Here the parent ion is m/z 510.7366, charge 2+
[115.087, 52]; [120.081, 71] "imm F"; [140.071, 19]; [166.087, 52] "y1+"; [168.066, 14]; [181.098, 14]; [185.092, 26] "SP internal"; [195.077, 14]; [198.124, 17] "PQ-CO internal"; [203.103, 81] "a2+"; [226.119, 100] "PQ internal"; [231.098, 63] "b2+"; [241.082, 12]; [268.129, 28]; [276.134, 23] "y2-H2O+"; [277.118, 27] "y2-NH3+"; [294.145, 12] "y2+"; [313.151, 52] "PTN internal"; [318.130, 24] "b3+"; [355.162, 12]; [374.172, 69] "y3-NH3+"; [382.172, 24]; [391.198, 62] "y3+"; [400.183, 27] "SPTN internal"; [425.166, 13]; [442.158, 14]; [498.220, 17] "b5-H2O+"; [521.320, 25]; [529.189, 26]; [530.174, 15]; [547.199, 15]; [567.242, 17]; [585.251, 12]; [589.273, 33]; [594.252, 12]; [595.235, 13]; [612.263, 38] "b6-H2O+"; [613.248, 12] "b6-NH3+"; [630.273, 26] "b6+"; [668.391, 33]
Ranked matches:
  TESPTNPQF 99%
Modified residues: none
Formula: C44H65N11O17
Intensity explained: 66%
Backbone bonds with an ion: 5 of 8
Neutral mass: 1019.459 Da

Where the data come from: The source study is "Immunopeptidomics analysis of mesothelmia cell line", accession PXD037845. Taxon: Homo sapiens. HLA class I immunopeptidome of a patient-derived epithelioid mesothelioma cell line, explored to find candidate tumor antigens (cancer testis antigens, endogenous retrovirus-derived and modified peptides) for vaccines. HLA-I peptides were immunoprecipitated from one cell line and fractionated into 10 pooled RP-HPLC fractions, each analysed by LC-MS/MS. Digestion enzyme: none used. Acquisition instrument: Orbitrap Fusion.